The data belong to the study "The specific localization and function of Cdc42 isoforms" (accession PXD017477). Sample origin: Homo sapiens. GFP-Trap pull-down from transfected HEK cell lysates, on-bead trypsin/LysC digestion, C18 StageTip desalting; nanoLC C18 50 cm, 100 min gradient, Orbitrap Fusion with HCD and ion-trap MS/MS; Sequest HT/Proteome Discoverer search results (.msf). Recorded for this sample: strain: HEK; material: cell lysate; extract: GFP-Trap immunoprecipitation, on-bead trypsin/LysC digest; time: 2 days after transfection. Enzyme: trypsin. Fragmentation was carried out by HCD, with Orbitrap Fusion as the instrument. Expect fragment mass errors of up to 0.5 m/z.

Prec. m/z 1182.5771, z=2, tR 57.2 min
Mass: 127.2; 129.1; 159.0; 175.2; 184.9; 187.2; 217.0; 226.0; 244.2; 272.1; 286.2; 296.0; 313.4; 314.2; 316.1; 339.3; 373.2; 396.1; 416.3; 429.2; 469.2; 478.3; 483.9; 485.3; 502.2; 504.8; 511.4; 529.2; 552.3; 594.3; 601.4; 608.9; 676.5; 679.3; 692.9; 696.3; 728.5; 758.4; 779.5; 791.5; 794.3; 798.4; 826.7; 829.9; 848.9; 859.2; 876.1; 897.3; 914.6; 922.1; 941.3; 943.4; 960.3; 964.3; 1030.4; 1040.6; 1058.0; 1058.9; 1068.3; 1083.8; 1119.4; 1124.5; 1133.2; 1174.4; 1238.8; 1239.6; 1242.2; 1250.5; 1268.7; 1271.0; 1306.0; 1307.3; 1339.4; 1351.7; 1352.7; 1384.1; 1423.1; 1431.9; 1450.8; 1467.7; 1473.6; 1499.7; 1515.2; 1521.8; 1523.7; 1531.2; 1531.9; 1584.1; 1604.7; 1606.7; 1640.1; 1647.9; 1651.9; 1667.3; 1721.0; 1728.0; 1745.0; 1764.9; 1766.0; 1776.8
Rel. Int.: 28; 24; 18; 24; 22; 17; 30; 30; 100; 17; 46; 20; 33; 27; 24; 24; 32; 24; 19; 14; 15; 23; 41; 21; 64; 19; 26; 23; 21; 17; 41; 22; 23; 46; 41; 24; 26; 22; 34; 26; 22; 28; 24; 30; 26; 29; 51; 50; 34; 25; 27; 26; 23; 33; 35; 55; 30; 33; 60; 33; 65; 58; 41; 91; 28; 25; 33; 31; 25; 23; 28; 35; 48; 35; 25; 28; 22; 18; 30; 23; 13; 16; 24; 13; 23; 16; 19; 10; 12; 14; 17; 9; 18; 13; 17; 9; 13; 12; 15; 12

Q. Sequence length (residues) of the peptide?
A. A total of 20 residues.

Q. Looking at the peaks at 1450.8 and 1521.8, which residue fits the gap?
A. The residue matching the gap of 71.0 is alanine (A), residue mass 71.0.

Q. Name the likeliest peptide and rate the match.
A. VWSEVNQAVLDYENRESTPK
Confidence: confident

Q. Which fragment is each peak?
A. 129.1 y1-18; 159.0 imm(W); 244.2 y2; 286.2 b2; 373.2 b3; 502.2 b4; 601.4 b5; 676.5 y11^2; 914.6 b8; 1133.2 y19^2; 1351.7 y11; 1352.7 y11 13C; 1450.8 y12; 1521.8 y13; 1647.9 b14

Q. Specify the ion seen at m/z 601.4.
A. m/z 601.4 represents b5, namely the first 5 residues (VWSEV), charge 1+.

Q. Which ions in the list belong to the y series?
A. y2, y11, y12, y13 and y19.